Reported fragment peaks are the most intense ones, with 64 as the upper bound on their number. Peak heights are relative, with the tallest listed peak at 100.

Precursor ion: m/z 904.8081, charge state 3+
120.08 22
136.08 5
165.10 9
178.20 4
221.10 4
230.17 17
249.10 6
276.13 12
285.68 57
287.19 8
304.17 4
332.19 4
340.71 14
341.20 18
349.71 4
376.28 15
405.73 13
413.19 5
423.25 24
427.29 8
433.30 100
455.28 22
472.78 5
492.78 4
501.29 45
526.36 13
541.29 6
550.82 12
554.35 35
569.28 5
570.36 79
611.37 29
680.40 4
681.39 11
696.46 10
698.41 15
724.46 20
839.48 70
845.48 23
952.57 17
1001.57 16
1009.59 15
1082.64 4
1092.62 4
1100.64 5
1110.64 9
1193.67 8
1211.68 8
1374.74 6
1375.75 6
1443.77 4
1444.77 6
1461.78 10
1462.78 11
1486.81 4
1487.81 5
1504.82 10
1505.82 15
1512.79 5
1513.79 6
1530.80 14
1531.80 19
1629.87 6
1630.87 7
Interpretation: (+229.16)-MAIGIDLGTTYSC(+57.02)VGVFQHGK(+229.16) (good)
Error: -5.7 ppm | Share of listed intensity explained: 51% | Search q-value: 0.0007 | Observed mass: 2711.402 Da | Peptide ends: one end was not made by the enzyme
Fragment assignments: 120.08: immonium F; 136.08: immonium Y; 230.17: cleaved tag; 276.13: internal-FQ; 285.68: y3++; 304.17: internal-GVF; 341.20: y4-NH3++; 349.71: y4++; 376.28: y1+; 413.19: internal-FQH; 423.25: y5++; 433.30: y2+; 472.78: y6++; 492.78: y7-NH3++; 501.29: y7++; 550.82: y8++; 570.36: y3+; 680.40: y4-H2O+; 681.39: y4-NH3+; 698.41: y4+; 845.48: y5+; 1001.57: y7+; 1100.64: y8+

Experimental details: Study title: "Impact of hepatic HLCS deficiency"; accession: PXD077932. Origin (species): Mus musculus. Sample details: run type: fraction series; material: liver; genotype: Hlcs floxed; time: 24 h fasted; tmt mix: eGFP-injected control and iCre-injected Hlcs liver knockout; fraction: 7. Protease: trypsin. Acquisition: HCD on Orbitrap Fusion Lumos.